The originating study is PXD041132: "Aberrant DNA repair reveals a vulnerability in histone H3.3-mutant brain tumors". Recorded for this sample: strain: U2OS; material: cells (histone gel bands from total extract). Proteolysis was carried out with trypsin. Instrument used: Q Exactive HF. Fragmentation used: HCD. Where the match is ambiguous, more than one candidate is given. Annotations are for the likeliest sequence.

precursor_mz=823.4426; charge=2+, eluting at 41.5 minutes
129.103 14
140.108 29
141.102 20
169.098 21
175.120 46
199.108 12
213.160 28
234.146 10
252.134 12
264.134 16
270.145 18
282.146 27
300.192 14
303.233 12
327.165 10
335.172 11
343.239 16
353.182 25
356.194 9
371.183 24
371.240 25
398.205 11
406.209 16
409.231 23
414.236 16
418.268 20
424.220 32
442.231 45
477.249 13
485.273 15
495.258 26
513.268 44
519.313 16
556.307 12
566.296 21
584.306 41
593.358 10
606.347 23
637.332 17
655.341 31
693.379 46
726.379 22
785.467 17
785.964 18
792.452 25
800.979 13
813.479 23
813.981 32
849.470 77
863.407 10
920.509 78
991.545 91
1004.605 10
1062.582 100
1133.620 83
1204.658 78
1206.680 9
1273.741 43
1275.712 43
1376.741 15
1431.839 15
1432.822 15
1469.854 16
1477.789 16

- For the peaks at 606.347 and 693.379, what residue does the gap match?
  A residue mass of 87.032, that of serine (S), matches the observed gap of 87.032.

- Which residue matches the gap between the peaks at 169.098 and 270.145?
  The gap amounts to 101.047; the matching residue is threonine (T) at residue mass 101.048.

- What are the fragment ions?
  234.146	y2 +SK
418.268	y3 +K[Propionyl]
519.313	y4 +T
606.347	y5 +S
693.379	y6 +S
792.452	y7 +V
849.470	y8 +G
920.509	y9 +A
991.545	y10 +A
1062.582	y11 +A
1133.620	y12 +A
1204.658	y13 +A
1376.741	y15 +TA
1477.789	y16 +T
169.098	b2 +AP
270.145	b3 +T
442.231	b5 +TA
513.268	b6 +A
584.306	b7 +A
655.341	b8 +A
726.379	b9 +A
129.103	y1-H2O
252.134	b3-H2O
353.182	b4-H2O
424.220	b5-H2O
495.258	b6-H2O
566.296	b7-H2O
637.332	b8-H2O
141.102	a2
414.236	a5
485.273	a6
556.307	a7
199.108	PT internal

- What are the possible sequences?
  APTTAAAAAAGVSSTK[Propionyl]SK, highly likely

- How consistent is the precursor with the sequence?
  theoretical_mz=823.4414; error=+1.4 ppm.

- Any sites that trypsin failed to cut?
  None.